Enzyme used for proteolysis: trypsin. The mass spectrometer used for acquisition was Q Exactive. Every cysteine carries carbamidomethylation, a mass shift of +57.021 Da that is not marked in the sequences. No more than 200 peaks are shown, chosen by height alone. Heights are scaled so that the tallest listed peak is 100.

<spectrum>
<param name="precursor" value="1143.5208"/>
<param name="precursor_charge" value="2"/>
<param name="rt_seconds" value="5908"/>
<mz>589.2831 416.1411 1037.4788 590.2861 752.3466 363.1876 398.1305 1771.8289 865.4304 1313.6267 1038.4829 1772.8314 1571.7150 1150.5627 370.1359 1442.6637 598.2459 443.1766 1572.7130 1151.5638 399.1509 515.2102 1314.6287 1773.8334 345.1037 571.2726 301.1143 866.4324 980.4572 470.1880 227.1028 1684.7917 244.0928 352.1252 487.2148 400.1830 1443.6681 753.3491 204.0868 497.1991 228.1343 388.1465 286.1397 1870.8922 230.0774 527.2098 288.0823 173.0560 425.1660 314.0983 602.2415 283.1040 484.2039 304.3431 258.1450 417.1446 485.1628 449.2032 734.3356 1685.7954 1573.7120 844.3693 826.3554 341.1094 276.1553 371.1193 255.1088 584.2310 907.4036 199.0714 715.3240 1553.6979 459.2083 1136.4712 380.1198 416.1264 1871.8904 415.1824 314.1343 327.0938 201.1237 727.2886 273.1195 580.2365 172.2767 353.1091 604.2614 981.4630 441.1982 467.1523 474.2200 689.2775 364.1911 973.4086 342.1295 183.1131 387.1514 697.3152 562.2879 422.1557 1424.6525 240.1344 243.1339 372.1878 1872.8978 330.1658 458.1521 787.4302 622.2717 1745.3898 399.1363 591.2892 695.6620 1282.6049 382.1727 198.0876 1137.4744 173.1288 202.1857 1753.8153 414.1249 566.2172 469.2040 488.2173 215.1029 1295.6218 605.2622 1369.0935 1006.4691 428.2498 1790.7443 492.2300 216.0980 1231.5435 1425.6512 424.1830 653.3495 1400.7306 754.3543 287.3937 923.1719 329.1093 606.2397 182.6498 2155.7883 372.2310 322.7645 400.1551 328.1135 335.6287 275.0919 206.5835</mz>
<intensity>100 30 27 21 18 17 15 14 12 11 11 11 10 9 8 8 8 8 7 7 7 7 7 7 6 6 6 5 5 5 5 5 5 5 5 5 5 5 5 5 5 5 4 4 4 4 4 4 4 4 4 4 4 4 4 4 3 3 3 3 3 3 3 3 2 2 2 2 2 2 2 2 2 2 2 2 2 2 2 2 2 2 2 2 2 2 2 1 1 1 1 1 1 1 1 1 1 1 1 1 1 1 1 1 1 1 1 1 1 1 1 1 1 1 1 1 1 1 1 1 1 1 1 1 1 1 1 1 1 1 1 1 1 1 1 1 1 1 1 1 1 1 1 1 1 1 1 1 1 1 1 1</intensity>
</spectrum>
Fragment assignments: 276.1553 [y2], 363.1876 [y3], 492.2300 [y4], 589.2831 [y5], 752.3466 [y6], 865.4304 [y7], 980.4572 [y8], 1037.4788 [y9], 1150.5627 [y10], 1313.6267 [y11], 1442.6637 [y12], 1571.7150 [y13], 1684.7917 [y14], 1771.8289 [y15], 1870.8922 [y16], 173.0560 [b2], 288.0823 [b3], 345.1037 [b4], 416.1411 [b5], 515.2102 [b6], 602.2415 [b7], 715.3240 [b8], 844.3693 [b9], 973.4086 [b10], 1136.4712 [b11], 258.1450 [y2-H2O], 474.2200 [y4-H2O], 571.2726 [y5-H2O], 734.3356 [y6-H2O], 1295.6218 [y11-H2O], 1424.6525 [y12-H2O], 1553.6979 [y13-H2O], 1753.8153 [y15-H2O], 327.0938 [b4-H2O], 398.1305 [b5-H2O], 497.1991 [b6-H2O], 584.2310 [b7-H2O], 697.3152 [b8-H2O], 826.3554 [b9-H2O], 1231.5435 [b12-H2O], 388.1465 [a5], 487.2148 [a6], 173.1288 [internal-SL-CO], 183.1131 [internal-SL-H2O], 201.1237 [internal-SL], 227.1028 [internal-PE], 228.1343 [internal-GAV], 230.0774 [internal-GDG], 243.1339 [internal-LE], 244.0928 [internal-DGA], 286.1397 [internal-LGD], 301.1143 [internal-GDGA], 314.1343 [internal-PES], 330.1658 [internal-SLE], 422.1557 [internal-EEY], 443.1766 [internal-PESE], 449.2032 [internal-YLGD], 459.2083 [internal-SLEE], 364.1911 [y3 iso1], 399.1363 [b5-H2O iso1], 417.1446 [b5 iso1], 488.2173 [a6 iso1], 590.2861 [y5 iso1], 591.2892 [y5 iso2], 753.3491 [y6 iso1], 754.3543 [y6 iso2], 866.4324 [y7 iso1], 981.4630 [y8 iso1], 1038.4829 [y9 iso1], 1137.4744 [b11 iso1], 1151.5638 [y10 iso1], 1314.6287 [y11 iso1], 1425.6512 [y12-H2O iso1], 1443.6681 [y12 iso1], 1572.7130 [y13 iso1], 1573.7120 [y13 iso2], 1685.7954 [y14 iso1], 1772.8314 [y15 iso1], 1773.8334 [y15 iso2], 1871.8904 [y16 iso1], 1872.8978 [y16 iso2]
Best candidate: DGDGAVSLEEYLGDLYPESEK
P(correct): 0.99
Modifications: none
Formula: C99H148N22O40
Monoisotopic mass: 2285.0223 Da
Share of listed intensity explained: 79%
Bonds covered: 18 of 20
Order not fixed by the main ion series: D1-G2, E20-K21